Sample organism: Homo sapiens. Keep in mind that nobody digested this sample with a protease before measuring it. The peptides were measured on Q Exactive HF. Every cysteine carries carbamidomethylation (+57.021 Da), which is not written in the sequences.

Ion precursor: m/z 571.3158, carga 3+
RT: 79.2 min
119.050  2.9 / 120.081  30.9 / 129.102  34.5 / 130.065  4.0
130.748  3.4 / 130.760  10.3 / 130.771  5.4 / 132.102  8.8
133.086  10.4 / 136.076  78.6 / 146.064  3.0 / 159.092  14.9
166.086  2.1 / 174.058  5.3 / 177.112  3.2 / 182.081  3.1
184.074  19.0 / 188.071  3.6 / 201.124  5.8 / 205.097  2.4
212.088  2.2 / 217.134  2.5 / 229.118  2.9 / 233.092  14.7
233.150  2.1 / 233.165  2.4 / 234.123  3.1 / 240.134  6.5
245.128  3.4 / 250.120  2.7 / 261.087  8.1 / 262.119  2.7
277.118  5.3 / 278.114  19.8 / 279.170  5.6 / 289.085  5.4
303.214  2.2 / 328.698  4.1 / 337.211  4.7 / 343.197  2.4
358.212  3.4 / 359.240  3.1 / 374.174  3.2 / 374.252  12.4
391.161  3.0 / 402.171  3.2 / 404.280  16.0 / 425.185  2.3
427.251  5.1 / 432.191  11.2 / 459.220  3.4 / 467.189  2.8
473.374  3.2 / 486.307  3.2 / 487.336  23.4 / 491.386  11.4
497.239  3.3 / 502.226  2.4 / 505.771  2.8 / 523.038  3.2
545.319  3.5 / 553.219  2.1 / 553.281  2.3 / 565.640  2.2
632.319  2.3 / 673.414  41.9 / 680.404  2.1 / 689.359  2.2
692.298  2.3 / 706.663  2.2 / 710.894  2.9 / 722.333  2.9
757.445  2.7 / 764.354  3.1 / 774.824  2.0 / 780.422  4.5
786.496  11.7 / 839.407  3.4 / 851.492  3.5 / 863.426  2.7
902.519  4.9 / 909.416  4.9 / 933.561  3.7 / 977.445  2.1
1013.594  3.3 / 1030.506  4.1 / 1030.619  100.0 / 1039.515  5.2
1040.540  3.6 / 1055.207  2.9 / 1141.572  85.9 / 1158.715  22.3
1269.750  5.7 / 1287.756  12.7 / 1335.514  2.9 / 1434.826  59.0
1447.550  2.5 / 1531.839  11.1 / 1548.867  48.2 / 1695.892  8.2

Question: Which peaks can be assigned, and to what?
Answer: 303.214 (y2), 374.252 (y3), 487.336 (y4), 673.414 (y5), 337.211 (y5 2+), 786.496 (y6), 933.561 (y7), 1030.619 (y8), 1158.715 (y9), 1287.756 (y10), 1434.826 (y11), 1548.867 (y12), 278.114 (b2), 425.185 (b3), 129.102 (y1-H2O), 328.698 (y5-NH3 2+), 1013.594 (y8-NH3), 1269.750 (y10-H2O), 1531.839 (y12-NH3), 261.087 (b2-NH3), 909.416 (b7-NH3), 250.120 (a2), 565.640 (precursor-NH3 3+), 217.134 (internal PF-CO), 234.123 (internal NF-CO), 245.128 (internal PF), 262.119 (internal NF), 277.118 (internal FE), 358.212 (internal PFL), 391.161 (internal NFE), 486.307 (internal KPFL), 120.081 (imm(F)), 136.076 (imm(Y)), 159.092 (imm(W))

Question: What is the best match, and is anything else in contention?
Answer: YNFEKPFLWLARK
Probability: 99%
Lower-ranked matches: none

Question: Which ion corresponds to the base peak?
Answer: m/z 1030.619 represents y8, namely the last 8 residues (PFLWLARK), charge 1+.

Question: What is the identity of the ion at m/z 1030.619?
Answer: That's y8 at m/z 1030.619, in other words the last 8 residues (PFLWLARK), charge 1+.

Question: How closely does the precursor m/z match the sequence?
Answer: Against the calculated m/z of 571.3155, the error is +0.6 ppm.

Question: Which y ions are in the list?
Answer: y2, y3, y4, y5, y6, y7, y8, y9, y10, y11 and y12.